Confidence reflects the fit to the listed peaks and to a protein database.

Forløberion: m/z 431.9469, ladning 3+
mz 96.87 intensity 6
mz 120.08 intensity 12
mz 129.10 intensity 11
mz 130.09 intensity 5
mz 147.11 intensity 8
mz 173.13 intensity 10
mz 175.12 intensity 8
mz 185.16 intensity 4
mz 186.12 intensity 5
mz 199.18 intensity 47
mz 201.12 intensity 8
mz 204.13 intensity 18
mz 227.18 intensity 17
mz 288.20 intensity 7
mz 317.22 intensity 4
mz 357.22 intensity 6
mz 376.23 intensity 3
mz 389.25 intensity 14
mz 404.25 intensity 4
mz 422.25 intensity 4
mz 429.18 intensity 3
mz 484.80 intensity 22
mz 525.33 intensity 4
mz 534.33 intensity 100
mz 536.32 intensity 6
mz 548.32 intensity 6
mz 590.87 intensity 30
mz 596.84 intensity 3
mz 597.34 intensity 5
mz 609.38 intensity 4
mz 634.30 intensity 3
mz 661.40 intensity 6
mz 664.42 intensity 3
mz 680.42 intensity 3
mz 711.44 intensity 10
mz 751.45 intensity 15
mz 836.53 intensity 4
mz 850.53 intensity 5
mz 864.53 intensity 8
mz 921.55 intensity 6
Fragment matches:
y1 +K	147.11
y2 +G	204.13
y3 +L	317.22
y4 +S	404.25
y7 +PPI	711.44
y9^2+ +TR	484.80
y10^2+ +V	534.33
y11^2+ +L	590.87
b2 +LL	227.18
b7^2+	389.25
y1-18	129.10
y1-17	130.09
y2-18	186.12
y10-18^2+	525.33
a2	199.18
internal VT-28	173.13
internal VT	201.12
internal VTR	357.22
Proposed sequence: LLVTRPPISLGK, probability 99%
Mods: none | Formula: C60H108N16O15 | Share of listed intensity explained: 72% | Bond coverage: 9 of 11 | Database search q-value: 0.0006 | Residues whose order the peaks leave open: T4-R5

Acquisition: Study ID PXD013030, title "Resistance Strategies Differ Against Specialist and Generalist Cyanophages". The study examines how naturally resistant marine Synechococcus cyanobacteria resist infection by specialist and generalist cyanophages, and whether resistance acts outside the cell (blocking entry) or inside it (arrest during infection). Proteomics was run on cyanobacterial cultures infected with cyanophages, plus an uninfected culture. Recorded for this sample: organism: Synechococcus; treatment: cyanophage infection. The proteins underwent trypsin digestion. Spectra were recorded on Q Exactive using HCD fragmentation.